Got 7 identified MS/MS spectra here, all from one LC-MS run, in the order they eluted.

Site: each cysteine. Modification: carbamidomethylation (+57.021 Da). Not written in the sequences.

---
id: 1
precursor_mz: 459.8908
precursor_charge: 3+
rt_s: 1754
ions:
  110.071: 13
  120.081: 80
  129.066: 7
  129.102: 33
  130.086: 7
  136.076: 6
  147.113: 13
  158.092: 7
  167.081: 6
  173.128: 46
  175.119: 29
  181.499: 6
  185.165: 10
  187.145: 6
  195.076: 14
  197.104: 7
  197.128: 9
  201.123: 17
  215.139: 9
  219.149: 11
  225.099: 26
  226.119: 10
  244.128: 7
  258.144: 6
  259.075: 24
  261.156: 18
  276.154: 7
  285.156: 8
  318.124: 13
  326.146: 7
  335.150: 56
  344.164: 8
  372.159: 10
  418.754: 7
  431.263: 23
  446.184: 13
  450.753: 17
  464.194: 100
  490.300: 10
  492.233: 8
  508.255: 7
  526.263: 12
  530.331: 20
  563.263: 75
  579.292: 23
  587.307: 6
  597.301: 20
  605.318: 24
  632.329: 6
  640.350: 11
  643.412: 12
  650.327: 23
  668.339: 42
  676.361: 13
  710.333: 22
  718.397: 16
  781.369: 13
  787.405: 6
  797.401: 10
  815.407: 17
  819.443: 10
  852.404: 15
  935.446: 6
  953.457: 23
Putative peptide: SLSHTAAFVECR (confidence 99%)
Modified residues: only the fixed ones | Matched intensity: 64% | Backbone bonds with an ion: 9 of 11 | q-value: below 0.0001
Identified fragments:
| m/z | ion |
|---|---|
| 175.119 | y1 |
| 335.150 | y2 |
| 464.194 | y3 |
| 563.263 | y4 |
| 710.333 | y5 |
| 781.369 | y6 |
| 852.404 | y7 |
| 953.457 | y8 |
| 201.123 | b2 |
| 526.263 | b5 |
| 597.301 | b6 |
| 668.339 | b7 |
| 815.407 | b8 |
| 158.092 | y1-NH3 |
| 318.124 | y2-NH3 |
| 446.184 | y3-H2O |
| 935.446 | y8-H2O |
| 508.255 | b5-H2O |
| 579.292 | b6-H2O |
| 650.327 | b7-H2O |
| 797.401 | b8-H2O |
| 173.128 | a2 |
| 197.104 | int. SH-CO |
| 225.099 | int. SH |
| 226.119 | int. TAA-H2O |
| 244.128 | int. TAA |
| 326.146 | int. SHT |
| 110.071 | imm H |
| 120.081 | imm F |

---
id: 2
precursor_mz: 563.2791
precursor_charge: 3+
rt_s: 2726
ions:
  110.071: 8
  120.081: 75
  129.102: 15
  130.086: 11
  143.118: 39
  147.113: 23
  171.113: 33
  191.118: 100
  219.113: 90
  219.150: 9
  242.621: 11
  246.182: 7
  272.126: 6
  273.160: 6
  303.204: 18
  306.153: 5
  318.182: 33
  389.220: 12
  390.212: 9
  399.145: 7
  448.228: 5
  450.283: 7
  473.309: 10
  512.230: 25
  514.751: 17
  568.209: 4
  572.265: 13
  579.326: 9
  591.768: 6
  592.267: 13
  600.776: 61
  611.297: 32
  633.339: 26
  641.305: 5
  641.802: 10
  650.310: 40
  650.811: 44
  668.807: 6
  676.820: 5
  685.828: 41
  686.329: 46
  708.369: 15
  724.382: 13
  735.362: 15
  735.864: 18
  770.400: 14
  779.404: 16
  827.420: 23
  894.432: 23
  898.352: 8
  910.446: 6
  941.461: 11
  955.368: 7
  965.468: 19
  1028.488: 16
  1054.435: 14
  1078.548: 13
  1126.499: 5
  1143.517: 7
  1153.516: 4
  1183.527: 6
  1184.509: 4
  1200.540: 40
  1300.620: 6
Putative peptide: AFVAVGDSNGHCGLGVK (confidence 99%)
Modified residues: only the fixed ones | Matched intensity: 77% | Backbone bonds with an ion: 14 of 16 | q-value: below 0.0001
Identified fragments:
| m/z | ion |
|---|---|
| 147.113 | y1 |
| 246.182 | y2 |
| 303.204 | y3 |
| 473.309 | y5 |
| 633.339 | y6 |
| 770.400 | y7 |
| 827.420 | y8 |
| 941.461 | y9 |
| 1028.488 | y10 |
| 514.751 | y10++ |
| 1143.517 | y11 |
| 572.265 | y11++ |
| 1200.540 | y12 |
| 600.776 | y12++ |
| 650.310 | y13++ |
| 685.828 | y14++ |
| 735.362 | y15++ |
| 219.113 | b2 |
| 318.182 | b3 |
| 389.220 | b4 |
| 129.102 | y1-H2O |
| 130.086 | y1-NH3 |
| 1126.499 | y11-NH3 |
| 1183.527 | y12-NH3 |
| 591.768 | y12-H2O++ |
| 592.267 | y12-NH3++ |
| 641.305 | y13-H2O++ |
| 641.802 | y13-NH3++ |
| 676.820 | y14-H2O++ |
| 191.118 | a2 |
| 143.118 | int. VA-CO |
| 171.113 | int. VA |
| 272.126 | int. VGD |
| 110.071 | imm H |
| 120.081 | imm F |
| 650.811 | y13++ isotope |
| 686.329 | y14++ isotope |
| 735.864 | y15++ isotope |
Another precursor seems to contribute: HM(ox)NIVLADAEEFRK [z=3] - b3 399.145, y3 450.283, b4 512.230, y4 579.326, b5 611.297, y5 708.369, b6 724.382, y6 779.404, y7 894.432, b8 910.446, y8 965.468, y9 1078.548

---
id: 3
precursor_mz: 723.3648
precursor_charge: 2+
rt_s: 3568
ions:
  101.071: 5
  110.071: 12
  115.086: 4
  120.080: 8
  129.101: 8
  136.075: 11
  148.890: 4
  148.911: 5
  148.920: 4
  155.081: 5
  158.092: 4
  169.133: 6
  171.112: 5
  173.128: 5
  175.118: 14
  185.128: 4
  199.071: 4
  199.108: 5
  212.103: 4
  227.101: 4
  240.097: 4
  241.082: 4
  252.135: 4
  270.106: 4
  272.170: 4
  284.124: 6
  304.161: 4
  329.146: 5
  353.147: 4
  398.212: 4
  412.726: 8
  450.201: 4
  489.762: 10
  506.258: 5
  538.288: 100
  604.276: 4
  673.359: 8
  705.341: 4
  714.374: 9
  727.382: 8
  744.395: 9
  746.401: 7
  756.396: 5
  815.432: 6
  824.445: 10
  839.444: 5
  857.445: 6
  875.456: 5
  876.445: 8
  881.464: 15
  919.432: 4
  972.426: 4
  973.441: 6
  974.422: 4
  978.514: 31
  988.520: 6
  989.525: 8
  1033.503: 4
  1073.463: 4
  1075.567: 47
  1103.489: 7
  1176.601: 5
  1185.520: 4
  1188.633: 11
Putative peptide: DGPTPPGPPGPFPGR (confidence 99%)
Modified residues: none | Matched intensity: 54% | Backbone bonds with an ion: 7 of 14 | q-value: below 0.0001
Identified fragments:
| m/z | ion |
|---|---|
| 175.118 | y1 |
| 727.382 | y7 |
| 824.445 | y8 |
| 412.726 | y8++ |
| 881.464 | y9 |
| 978.514 | y10 |
| 489.762 | y10++ |
| 1075.567 | y11 |
| 538.288 | y11++ |
| 1176.601 | y12 |
| 270.106 | b3 |
| 158.092 | y1-NH3 |
| 353.147 | b4-H2O |
| 450.201 | b5-H2O |
| 604.276 | b7-H2O |
| 155.081 | int. GP |
| 171.112 | int. PT-CO |
| 199.108 | int. PT |
| 252.135 | int. PPG |
| 120.080 | imm F |

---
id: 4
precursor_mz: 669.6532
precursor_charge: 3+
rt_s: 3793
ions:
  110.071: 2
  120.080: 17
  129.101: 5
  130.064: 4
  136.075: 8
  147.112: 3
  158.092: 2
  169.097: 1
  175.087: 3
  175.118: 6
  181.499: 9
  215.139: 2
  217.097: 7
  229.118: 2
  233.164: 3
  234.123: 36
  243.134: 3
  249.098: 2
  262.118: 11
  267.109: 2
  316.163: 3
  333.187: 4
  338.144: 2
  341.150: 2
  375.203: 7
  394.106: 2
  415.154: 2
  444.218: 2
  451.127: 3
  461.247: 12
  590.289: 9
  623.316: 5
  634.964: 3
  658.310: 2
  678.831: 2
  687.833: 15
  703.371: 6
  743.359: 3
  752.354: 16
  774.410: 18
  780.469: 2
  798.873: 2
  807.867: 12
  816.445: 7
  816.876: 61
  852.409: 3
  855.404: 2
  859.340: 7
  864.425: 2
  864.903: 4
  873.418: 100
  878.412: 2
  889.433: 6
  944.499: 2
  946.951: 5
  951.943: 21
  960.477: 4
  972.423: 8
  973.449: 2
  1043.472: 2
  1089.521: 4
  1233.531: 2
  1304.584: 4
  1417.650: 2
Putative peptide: NFLEEEREADALEQGTR (confidence 99%)
Modified residues: none | Matched intensity: 74% | Backbone bonds with an ion: 15 of 16 | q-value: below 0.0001
Identified fragments:
| m/z | ion |
|---|---|
| 175.118 | y1 |
| 333.187 | y3 |
| 461.247 | y4 |
| 590.289 | y5 |
| 703.371 | y6 |
| 774.410 | y7 |
| 889.433 | y8 |
| 960.477 | y9 |
| 1089.521 | y10 |
| 623.316 | y11++ |
| 687.833 | y12++ |
| 752.354 | y13++ |
| 816.876 | y14++ |
| 873.418 | y15++ |
| 946.951 | y16++ |
| 262.118 | b2 |
| 375.203 | b3 |
| 1233.531 | b10 |
| 1304.584 | b11 |
| 1417.650 | b12 |
| 158.092 | y1-NH3 |
| 316.163 | y3-NH3 |
| 444.218 | y4-NH3 |
| 678.831 | y12-H2O++ |
| 807.867 | y14-H2O++ |
| 864.903 | y15-NH3++ |
| 234.123 | a2 |
| 215.139 | int. LE-CO |
| 243.134 | int. LE |
| 120.080 | imm F |

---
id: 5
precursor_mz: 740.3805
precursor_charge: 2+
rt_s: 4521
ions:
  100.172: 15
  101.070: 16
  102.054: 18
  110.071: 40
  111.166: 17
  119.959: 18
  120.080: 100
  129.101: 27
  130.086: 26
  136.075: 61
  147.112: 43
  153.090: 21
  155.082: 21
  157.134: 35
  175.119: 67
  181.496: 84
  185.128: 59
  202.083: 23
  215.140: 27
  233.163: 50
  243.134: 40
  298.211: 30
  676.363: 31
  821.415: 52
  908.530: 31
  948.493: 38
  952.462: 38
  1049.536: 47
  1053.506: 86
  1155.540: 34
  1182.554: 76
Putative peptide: LAIETMNGFEVAGK (confidence 90%)
Modified residues: none | Matched intensity: 52% | Backbone bonds with an ion: 6 of 13 | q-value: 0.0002
Identified fragments:
| m/z | ion |
|---|---|
| 147.112 | y1 |
| 821.415 | y8 |
| 952.462 | y9 |
| 1053.506 | y10 |
| 1182.554 | y11 |
| 185.128 | b2 |
| 298.211 | b3 |
| 129.101 | y1-H2O |
| 130.086 | y1-NH3 |
| 157.134 | a2 |
| 215.140 | int. IE-CO |
| 243.134 | int. IE |
| 102.054 | imm E |
| 120.080 | imm F |

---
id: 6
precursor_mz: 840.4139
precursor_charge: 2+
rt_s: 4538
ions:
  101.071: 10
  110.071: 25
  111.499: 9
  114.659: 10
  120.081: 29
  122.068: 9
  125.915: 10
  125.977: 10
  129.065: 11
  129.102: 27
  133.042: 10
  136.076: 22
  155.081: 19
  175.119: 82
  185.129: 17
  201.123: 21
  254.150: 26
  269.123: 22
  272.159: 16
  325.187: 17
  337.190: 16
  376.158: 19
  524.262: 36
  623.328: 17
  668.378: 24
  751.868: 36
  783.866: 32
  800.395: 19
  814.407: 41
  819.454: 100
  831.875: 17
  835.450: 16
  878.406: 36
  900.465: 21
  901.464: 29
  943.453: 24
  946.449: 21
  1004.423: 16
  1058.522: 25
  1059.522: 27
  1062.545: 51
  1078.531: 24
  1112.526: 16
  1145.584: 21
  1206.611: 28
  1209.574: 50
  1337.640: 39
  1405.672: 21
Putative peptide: LGTAQM(ox)NEPVVYWR (confidence 99%)
Modified residues: oxidation on M6 | Matched intensity: 44% | Backbone bonds with an ion: 9 of 13 | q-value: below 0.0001
Identified fragments:
| m/z | ion |
|---|---|
| 175.119 | y1 |
| 524.262 | y3 |
| 623.328 | y4 |
| 819.454 | y6 |
| 1062.545 | y8 |
| 1209.574 | y9 |
| 1337.640 | y10 |
| 783.866 | y13++ |
| 272.159 | b3 |
| 751.868 | y13-CH4SO++ |
| 254.150 | b3-H2O |
| 325.187 | b4-H2O |
| 101.071 | imm Q |
| 136.076 | imm Y |

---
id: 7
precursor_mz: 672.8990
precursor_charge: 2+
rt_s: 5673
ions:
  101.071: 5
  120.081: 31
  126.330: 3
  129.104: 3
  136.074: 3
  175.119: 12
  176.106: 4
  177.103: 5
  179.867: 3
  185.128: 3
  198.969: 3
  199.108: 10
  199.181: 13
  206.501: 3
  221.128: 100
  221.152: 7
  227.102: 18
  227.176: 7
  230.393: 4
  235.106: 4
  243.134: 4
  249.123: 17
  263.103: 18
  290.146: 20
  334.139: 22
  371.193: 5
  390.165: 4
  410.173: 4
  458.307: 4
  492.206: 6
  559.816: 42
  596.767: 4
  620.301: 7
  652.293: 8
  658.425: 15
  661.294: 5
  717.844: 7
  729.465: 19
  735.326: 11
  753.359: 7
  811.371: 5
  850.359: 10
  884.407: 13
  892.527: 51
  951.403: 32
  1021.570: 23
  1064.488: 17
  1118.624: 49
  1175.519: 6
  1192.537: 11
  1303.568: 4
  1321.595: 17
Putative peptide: ILPEYASLLGLR (confidence 99%)
Modified residues: none | Matched intensity: 34% | Backbone bonds with an ion: 7 of 11 | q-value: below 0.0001
Identified fragments:
| m/z | ion |
|---|---|
| 175.119 | y1 |
| 458.307 | y4 |
| 658.425 | y6 |
| 729.465 | y7 |
| 892.527 | y8 |
| 1021.570 | y9 |
| 1118.624 | y10 |
| 559.816 | y10++ |
| 227.176 | b2 |
| 199.181 | a2 |
| 390.165 | int. PEY |
| 136.074 | imm Y |

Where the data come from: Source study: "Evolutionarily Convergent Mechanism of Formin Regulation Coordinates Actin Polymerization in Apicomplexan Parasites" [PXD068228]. The sample was prepared from Toxoplasma gondii ME49. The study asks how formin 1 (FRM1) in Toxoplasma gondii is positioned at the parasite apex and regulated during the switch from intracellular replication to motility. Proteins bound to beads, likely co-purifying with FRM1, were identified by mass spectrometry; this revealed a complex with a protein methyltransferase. Sample details: strain: ME49; extract: in-gel tryptic digest. The protease used was trypsin. Instrument: Orbitrap Eclipse.